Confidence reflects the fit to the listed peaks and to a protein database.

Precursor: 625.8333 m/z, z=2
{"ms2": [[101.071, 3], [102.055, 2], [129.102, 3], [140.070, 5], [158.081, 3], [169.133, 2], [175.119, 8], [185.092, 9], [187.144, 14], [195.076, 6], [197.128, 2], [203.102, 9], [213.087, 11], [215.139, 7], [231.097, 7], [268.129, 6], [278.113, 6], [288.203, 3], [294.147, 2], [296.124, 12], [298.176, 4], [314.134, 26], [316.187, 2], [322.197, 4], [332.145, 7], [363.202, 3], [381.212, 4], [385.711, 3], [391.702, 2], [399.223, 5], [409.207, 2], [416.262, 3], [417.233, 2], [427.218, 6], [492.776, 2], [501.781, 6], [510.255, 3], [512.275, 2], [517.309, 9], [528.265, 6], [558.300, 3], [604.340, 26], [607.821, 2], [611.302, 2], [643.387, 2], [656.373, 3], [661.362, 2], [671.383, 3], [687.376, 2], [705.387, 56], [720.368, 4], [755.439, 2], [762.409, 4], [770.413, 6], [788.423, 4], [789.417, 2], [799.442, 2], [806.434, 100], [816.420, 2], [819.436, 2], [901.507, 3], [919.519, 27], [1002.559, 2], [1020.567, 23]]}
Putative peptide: ETTLTTSTQIR
Reliability: 99%
Mods: none
Elemental formula: C51H91N15O21
Theoretical neutral mass: 1249.6514 Da
Error: +0.5 ppm
Intensity explained: 76%
Bond coverage: 9 of 10
Protein match: Titin (TTN, Q8WZ42)
Location: 361-371
Protein's organism: Homo sapiens
Neutral mass: 1249.652 Da
Order not shown by the fragments: E1-T2
Annotated peaks: imm(Q) 101.071, a1 102.055, y1 175.119, internal-TL-28 187.144, internal-TL-18 197.128, a2 203.102, b2-18 213.087, internal-TL 215.139, b2 231.097, y2 288.203, internal-TTL-18 298.176, b3-18 314.134, internal-TTL 316.187, b3 332.145, y3 416.262, internal-TTLT 417.233, b4-18 427.218, y9-18^2 501.781, y4 517.309, b5-18 528.265, y5 604.340, y6-18 687.376, y6 705.387, y7-18 788.423, y7 806.434, y8-18 901.507, y8 919.519, y9-18 1002.559, y9 1020.567

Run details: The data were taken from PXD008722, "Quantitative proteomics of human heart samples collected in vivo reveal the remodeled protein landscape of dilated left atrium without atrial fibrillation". Organism(s): Homo sapiens. The sample: material: right atrium biopsy; clinical group: mitral valve regurgitation; fraction: 9. The digesting enzyme was trypsin. Tandem mass spectra were obtained on Q Exactive by means of HCD fragmentation.